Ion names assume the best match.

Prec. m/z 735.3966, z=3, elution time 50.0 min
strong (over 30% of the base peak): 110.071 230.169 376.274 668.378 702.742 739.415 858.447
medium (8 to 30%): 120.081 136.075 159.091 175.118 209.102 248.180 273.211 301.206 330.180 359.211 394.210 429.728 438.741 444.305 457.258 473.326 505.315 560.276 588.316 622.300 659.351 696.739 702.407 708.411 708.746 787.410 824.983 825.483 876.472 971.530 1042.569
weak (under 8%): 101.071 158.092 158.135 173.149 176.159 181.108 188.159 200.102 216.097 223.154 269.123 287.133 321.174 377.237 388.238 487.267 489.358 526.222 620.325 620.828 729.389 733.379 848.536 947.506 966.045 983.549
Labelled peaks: 376.274: y1, 505.315: y2, 668.378: y3, 739.415: y4, 876.472: y5, 438.741: y5 2+, 947.506: y6, 359.211: b1, 487.267: b2, 588.316: b3, 659.351: b4, 787.410: b5, 858.447: b6, 971.530: b7, 1042.569: b8, 733.379: b12 2+, 729.389: precursor-H2O 3+, 181.108: internal AH-CO, 200.102: internal AQ, 209.102: internal AH, 216.097: internal NT, 269.123: internal ANT-H2O, 287.133: internal ANT, 101.071: imm. Q, 110.071: imm. H, 136.075: imm. Y, 230.169: cleaved tag
Rank 1: [TMT6plex]-EQTAQAIANTAHAYEK[TMT6plex]
Assignment confidence: 90%
From protein: Ubiquitin carboxyl-terminal hydrolase 28 (Usp28, Q5I043)
Position in protein: 750-765
Residues whose order the peaks leave open: N9-T10

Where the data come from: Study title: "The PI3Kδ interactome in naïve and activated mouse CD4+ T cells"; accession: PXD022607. The sample was taken from Mus musculus. The sample: material: CD4+ T cell blasts; extract: streptavidin affinity purification; mixed: p110δ-AviTag vs control pull-down, unstimulated vs TCR-stimulated. Proteins were cut into peptides with trypsin. Instrument = Q Exactive Plus; fragmentation = HCD.